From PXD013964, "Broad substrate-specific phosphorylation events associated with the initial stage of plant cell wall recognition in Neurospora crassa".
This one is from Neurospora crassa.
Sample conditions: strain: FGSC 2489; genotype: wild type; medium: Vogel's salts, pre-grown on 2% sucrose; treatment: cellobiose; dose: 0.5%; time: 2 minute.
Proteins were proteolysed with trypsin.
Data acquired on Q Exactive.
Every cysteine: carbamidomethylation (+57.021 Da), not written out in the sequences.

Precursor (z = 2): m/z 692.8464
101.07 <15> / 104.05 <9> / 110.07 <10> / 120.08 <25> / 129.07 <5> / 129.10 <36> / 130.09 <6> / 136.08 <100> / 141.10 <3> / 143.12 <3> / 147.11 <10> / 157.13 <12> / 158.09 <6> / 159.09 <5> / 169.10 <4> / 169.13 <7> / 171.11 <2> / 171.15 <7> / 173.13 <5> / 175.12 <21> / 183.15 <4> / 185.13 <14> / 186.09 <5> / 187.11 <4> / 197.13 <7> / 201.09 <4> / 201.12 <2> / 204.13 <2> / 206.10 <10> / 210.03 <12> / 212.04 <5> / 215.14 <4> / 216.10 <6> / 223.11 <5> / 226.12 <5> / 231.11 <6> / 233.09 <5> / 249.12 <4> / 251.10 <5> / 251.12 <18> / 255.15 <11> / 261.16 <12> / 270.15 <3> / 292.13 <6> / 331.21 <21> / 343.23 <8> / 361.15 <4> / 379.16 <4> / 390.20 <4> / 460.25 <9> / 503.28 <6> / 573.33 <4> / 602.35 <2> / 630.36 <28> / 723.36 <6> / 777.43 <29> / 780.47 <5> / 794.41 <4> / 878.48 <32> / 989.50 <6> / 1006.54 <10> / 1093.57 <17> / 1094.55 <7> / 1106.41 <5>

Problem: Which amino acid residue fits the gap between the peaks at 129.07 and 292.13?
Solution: The interval measures 163.06 and matches tyrosine (Y), residue mass 163.06.

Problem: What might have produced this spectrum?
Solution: GAYSQTFGIEGVR
Confidence in the match: near certain, 99%

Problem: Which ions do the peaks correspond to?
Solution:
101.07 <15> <a2> / 104.05 <9> <unassigned> / 110.07 <10> <unassigned> / 120.08 <25> <imm F> / 129.07 <5> <b2> / 129.10 <36> <unassigned> / 130.09 <6> <unassigned> / 136.08 <100> <imm Y> / 141.10 <3> <unassigned> / 143.12 <3> <internal GI-CO> / 147.11 <10> <unassigned> / 157.13 <12> <unassigned> / 158.09 <6> <y1-NH3> / 159.09 <5> <unassigned> / 169.10 <4> <unassigned> / 169.13 <7> <unassigned> / 171.11 <2> <internal GI> / 171.15 <7> <unassigned> / 173.13 <5> <unassigned> / 175.12 <21> <y1> / 183.15 <4> <unassigned> / 185.13 <14> <unassigned> / 186.09 <5> <unassigned> / 187.11 <4> <unassigned> / 197.13 <7> <unassigned> / 201.09 <4> <unassigned> / 201.12 <2> <unassigned> / 204.13 <2> <unassigned> / 206.10 <10> <unassigned> / 210.03 <12> <unassigned> / 212.04 <5> <unassigned> / 215.14 <4> <unassigned> / 216.10 <6> <internal SQ> / 223.11 <5> <internal YS-CO> / 226.12 <5> <unassigned> / 231.11 <6> <internal TF-H2O> / 233.09 <5> <internal YS-H2O> / 249.12 <4> <internal TF> / 251.10 <5> <internal YS> / 251.12 <18> <unassigned> / 255.15 <11> <unassigned> / 261.16 <12> <unassigned> / 270.15 <3> <unassigned> / 292.13 <6> <b3> / 331.21 <21> <y3> / 343.23 <8> <unassigned> / 361.15 <4> <b4-H2O> / 379.16 <4> <b4> / 390.20 <4> <unassigned> / 460.25 <9> <y4> / 503.28 <6> <unassigned> / 573.33 <4> <unassigned> / 602.35 <2> <unassigned> / 630.36 <28> <y6> / 723.36 <6> <unassigned> / 777.43 <29> <y7> / 780.47 <5> <unassigned> / 794.41 <4> <unassigned> / 878.48 <32> <y8> / 989.50 <6> <unassigned> / 1006.54 <10> <y9> / 1093.57 <17> <y10> / 1094.55 <7> <unassigned> / 1106.41 <5> <unassigned>

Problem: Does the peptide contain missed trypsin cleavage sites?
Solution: No.

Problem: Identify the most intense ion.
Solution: m/z 136.08 corresponds to imm Y, i.e. the immonium ion of tyrosine.